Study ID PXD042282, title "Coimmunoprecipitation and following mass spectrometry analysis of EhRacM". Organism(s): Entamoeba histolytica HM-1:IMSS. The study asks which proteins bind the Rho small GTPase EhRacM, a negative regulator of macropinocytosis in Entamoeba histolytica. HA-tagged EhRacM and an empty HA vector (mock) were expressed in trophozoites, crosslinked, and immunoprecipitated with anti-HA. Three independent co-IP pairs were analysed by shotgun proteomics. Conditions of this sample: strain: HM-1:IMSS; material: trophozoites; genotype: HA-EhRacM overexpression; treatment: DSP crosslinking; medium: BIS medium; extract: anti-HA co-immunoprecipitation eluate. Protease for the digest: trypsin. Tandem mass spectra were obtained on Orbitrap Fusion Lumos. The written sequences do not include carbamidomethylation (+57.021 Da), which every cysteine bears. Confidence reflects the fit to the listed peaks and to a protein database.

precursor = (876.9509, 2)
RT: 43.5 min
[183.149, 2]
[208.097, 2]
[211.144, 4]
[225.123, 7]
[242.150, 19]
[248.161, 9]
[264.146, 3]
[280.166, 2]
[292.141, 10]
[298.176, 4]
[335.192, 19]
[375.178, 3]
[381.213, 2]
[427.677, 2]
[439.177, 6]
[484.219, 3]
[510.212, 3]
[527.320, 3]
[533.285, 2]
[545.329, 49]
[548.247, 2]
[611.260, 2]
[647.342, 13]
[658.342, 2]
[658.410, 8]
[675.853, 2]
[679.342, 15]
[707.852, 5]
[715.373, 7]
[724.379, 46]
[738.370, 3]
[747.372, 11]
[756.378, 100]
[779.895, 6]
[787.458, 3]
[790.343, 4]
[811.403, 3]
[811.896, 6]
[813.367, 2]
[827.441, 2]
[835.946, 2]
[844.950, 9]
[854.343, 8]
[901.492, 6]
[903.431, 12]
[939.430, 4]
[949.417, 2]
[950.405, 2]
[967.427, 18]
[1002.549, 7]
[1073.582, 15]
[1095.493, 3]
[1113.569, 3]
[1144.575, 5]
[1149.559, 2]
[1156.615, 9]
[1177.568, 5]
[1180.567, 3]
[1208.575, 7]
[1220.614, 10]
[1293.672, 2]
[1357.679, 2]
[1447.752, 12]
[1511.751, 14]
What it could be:
1) LQPGHM[+15.9949]ATNELPLSTK 0.99
Modified residues: oxidation on M6; Elemental formula: C75H125N21O25S; Precursor error: -0.2 ppm; Explained intensity: 82%; Backbone bonds with an ion: 12 of 15; Protein match: C2 domain protein, putative (EHI_015290, C4M0W7); Position in protein: 118-133; Protein's organism: Entamoeba histolytica; Neutral mass: 1751.887 Da
What each peak is: 756.378 [y_14^2], 545.329 [y_5], 724.379 [y_14-CH4SO^2], 335.192 [y_3], 242.150 [b_2], 679.342 [y_12^2], 1073.582 [y_10], 1511.751 [y_14], 647.342 [y_12-CH4SO^2], 1447.752 [y_14-CH4SO], 747.372 [y_14-H2O^2], 292.141 [internal PGH], 1220.614 [y_11], 248.161 [y_2], 844.950 [parent-CH4SO^2], 1156.615 [y_11-CH4SO], 658.410 [y_6], 1002.549 [y_9], 225.123 [b_2-NH3], 1208.575 [b_11], 811.896 [y_15-NH3^2], 439.177 [internal PGHM[+15.9949]], 901.492 [y_8], 707.852 [y_13^2], 1144.575 [b_11-CH4SO], 298.176 [internal PLS], 211.144 [internal LP], 1095.493 [b_10], 811.403 [y_15-H2O^2], 787.458 [y_7], 527.320 [y_5-H2O], 510.212 [internal PGHM[+15.9949]A], 1293.672 [y_12-CH4SO], 280.166 [internal PLS-H2O], 533.285 [b_5], 611.260 [internal PGHM[+15.9949]AT], 548.247 [b_10^2], 183.149 [internal LP-CO], 949.417 [b_9-NH3], 1357.679 [y_12], 675.853 [y_13-CH4SO^2]